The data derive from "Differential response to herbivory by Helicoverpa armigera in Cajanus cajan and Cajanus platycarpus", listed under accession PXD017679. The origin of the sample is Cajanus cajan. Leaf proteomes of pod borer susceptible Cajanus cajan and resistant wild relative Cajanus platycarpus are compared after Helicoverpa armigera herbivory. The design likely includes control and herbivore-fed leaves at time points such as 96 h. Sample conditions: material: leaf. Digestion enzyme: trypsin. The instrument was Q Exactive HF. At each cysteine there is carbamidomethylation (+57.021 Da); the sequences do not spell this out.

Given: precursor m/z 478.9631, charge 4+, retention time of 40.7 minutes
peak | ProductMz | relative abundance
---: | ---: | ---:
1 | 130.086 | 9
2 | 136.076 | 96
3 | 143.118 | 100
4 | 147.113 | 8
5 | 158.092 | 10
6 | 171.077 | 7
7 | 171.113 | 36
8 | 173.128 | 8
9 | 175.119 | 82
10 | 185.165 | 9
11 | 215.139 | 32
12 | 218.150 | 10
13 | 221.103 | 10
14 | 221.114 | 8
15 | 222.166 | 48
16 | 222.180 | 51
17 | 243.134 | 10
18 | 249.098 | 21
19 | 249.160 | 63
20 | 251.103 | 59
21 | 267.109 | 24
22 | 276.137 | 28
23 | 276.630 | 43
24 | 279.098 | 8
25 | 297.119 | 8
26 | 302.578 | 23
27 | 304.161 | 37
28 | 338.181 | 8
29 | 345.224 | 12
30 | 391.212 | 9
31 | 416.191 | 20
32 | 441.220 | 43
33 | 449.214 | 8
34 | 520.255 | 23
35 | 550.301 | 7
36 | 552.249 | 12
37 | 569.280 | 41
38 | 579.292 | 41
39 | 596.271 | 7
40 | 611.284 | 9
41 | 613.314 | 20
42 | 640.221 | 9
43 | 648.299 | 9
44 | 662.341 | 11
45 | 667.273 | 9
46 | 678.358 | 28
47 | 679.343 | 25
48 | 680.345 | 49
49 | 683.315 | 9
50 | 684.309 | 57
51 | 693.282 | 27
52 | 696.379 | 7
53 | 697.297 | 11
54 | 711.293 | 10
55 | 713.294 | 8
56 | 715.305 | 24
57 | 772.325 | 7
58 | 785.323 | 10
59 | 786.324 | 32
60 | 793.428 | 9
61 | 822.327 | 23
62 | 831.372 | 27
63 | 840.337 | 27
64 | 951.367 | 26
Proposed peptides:
1) IESLHEDEEFDQHQ[Deamidated]R [99%]
Formula: C80H117N23O32; Precursor mass error: -0.1 ppm; Bonds covered: 8 of 14; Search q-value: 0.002; Measured neutral mass: 1911.823 Da
Peak labels: 158.092: y1-17 | 175.119: y1 | 215.139: a2 | 221.114: y3^2 | 243.134: b2 | 276.630: y4-17^2 | 304.161: y2 | 338.181: internal SLH | 416.191: y6^2 | 441.220: y3 | 552.249: y4-17 | 569.280: y4 | 667.273: y10^2 | 684.309: y5 | 831.372: y6